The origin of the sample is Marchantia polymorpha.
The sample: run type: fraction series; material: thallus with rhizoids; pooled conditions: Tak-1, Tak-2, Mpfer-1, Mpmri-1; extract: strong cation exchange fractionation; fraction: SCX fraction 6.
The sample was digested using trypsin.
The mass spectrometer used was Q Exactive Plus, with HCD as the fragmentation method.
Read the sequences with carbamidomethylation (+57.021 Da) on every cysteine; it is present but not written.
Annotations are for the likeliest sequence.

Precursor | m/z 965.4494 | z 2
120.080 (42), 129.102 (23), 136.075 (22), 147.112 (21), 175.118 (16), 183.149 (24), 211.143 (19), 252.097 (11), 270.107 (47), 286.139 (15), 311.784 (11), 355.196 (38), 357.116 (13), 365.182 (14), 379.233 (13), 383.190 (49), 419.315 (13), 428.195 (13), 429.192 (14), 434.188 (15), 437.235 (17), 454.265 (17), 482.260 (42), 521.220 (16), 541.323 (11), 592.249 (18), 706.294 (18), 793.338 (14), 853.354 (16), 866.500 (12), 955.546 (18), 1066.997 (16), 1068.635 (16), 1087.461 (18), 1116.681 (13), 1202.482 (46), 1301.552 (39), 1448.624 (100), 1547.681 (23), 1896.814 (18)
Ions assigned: [(120.08, "F immonium"), (129.10, "y1-18"), (147.11, "y1"), (183.15, "internal PL-28"), (211.14, "internal PL"), (252.10, "b3-18"), (270.11, "b3"), (355.20, "a4"), (365.18, "b4-18"), (383.19, "b4"), (434.19, "y4"), (454.27, "a5"), (482.26, "b5"), (521.22, "y5"), (592.25, "y6"), (706.29, "y7"), (853.35, "y8"), (1087.46, "y10"), (1202.48, "y11"), (1301.55, "y12"), (1448.62, "y13"), (1547.68, "y14")]
Sequence: DGPLVFVDSFFNASGDDK
Assignment confidence: high
Modified residues: none; Elemental formula: C87H124N20O30; Mass error: +2.6 ppm; Matched intensity: 71%; Cleavages seen: 12 of 17; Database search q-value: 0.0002; Source protein: Lipoxygenase (Mp_3g06610, A0AAF6AY28); Protein positions: 421-438; Observed mass: 1928.884 Da